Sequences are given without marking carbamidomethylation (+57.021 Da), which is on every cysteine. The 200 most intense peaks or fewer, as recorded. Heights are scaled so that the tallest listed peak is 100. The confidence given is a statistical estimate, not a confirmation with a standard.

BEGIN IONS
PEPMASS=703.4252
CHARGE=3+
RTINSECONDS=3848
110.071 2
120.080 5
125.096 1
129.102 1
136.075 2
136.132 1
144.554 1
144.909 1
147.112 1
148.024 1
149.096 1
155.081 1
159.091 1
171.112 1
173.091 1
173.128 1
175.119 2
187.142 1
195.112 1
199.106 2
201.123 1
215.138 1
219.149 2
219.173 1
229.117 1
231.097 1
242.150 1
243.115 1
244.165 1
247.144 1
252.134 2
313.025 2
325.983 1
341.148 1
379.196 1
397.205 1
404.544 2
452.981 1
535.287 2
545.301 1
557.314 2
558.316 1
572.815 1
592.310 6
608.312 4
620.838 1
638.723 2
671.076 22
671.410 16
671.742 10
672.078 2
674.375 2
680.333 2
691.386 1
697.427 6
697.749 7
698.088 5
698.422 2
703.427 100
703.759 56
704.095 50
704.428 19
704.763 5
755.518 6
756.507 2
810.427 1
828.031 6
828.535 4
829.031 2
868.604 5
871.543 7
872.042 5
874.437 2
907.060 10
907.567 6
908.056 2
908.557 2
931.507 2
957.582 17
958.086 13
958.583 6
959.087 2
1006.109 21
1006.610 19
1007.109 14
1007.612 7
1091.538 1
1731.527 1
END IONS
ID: PPTASPSRPVLHLLQLLLR
Match probability: 0.90
Molecular formula: C97H166N28O24
Monoisotopic mass: 2107.2630 Da
Backbone bonds with an ion: 8 of 18
Protein: von Willebrand factor C and EGF domain-containing protein (VWCE, Q96DN2)
Organism: Homo sapiens
Measured neutral mass: 2107.254 Da
Residues the ladder does not order: P6-H12, L14-L18
Explained peaks:
ion	m/z
precursor³⁺	703.43
precursor³⁺ isotope	703.76
precursor³⁺ 2nd isotope	704.10
y18³⁺	671.08
y18²⁺	1006.11
precursor³⁺ 3rd isotope	704.43
y18²⁺ isotope	1006.61
y17²⁺	957.58
y18³⁺ isotope	671.41
y18²⁺ 2nd isotope	1007.11
y17²⁺ isotope	958.09
y18³⁺ 2nd isotope	671.74
y16²⁺	907.06
y18²⁺ 3rd isotope	1007.61
precursor-NH3³⁺	697.75
y15²⁺	871.54
y14²⁺	828.03
y16²⁺ isotope	907.57
precursor-H2O³⁺	697.43
y17²⁺ 2nd isotope	958.58
y6	755.52
precursor-NH3³⁺ isotope	698.09
y7	868.60
y15²⁺ isotope	872.04
y14²⁺ isotope	828.54
int(PT)	199.11
y1	175.12
y14²⁺ 2nd isotope	829.03
y18³⁺ 3rd isotope	672.08
precursor-NH3³⁺ 2nd isotope	698.42
y17²⁺ 3rd isotope	959.09
immonium H	110.07
b9-NH3	874.44
y17³⁺	638.72
b12²⁺	620.84
int(PT-CO)	171.11
b2	195.11
int(LQ)	242.15
int(TA)	173.09
int(TA-H2O)	155.08

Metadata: Sample species: Homo sapiens. Fragmentation method: HCD.